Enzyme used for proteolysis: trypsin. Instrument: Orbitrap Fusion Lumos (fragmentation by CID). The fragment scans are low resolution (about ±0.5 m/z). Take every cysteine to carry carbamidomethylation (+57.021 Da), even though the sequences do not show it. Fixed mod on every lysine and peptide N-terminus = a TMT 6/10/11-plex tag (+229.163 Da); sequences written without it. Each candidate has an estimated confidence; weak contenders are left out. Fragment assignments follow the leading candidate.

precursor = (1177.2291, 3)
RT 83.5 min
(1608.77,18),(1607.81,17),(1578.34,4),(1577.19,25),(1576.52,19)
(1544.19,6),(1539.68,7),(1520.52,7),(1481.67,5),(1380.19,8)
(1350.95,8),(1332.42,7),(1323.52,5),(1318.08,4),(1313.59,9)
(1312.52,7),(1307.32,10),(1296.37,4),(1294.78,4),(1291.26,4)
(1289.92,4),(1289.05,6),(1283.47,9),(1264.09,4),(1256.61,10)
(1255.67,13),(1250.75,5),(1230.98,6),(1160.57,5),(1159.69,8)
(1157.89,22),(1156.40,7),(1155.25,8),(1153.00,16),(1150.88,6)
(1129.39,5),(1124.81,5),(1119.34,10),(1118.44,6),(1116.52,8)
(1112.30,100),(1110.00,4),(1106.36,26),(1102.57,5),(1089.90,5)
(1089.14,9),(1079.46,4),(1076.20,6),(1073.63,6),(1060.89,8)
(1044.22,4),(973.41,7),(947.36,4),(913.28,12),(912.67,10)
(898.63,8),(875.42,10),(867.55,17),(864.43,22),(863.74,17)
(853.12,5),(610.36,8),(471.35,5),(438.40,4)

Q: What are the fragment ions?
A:
mz,ion
438.40,y6-98(2+)
471.35,b2
610.36,y3
853.12,b15-98(2+)
864.43,y13(2+) or y14-98(2+)
867.55,b6
875.42,y6-98
913.28,y14(2+)
947.36,y15-98(2+)
973.41,y6
1089.14,y18-98(2+)
1124.81,b9
1255.67,b10
1256.61,b10 13C
1283.47,y22-98(2+)
1312.52,b11
1332.42,y22(2+)
1607.81,b14-98
1608.77,b14-98 13C

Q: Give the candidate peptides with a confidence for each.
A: QLPALDGSLMGPES(+79.97)PPAQEEEAPVS(+79.97)PHK (prob. 0.99)

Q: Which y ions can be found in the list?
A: y3, y6, y14 and y22.

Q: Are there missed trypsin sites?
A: No missed sites.

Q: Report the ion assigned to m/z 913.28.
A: That's y14(2+) at m/z 913.28, in other words the last 14 residues (PPAQEEEAPVSPHK), charge 2+.

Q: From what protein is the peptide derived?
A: Protein KRI1 homolog (KRI1, Q8N9T8), residues 615 to 642.